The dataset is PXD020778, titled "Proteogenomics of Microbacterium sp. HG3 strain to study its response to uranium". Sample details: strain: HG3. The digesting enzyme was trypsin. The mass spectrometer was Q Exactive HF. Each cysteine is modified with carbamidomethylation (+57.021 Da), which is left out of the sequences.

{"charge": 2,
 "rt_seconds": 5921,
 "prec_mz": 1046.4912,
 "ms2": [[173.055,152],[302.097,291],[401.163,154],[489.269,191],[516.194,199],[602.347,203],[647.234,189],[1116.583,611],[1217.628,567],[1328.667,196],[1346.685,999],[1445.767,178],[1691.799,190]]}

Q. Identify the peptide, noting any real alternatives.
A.
  N(+0.98)GEVDMVETGSQELIDQVK | 98%

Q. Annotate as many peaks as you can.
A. 489.269 is y4, 602.347 is y5, 1116.583 is y10, 1217.628 is y11, 1346.685 is y12, 1445.767 is y13, 1691.799 is y15, 173.055 is b2, 302.097 is b3, 401.163 is b4, 516.194 is b5, 647.234 is b6, 1328.667 is y12-H2O

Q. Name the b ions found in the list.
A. b2, b3, b4, b5 and b6.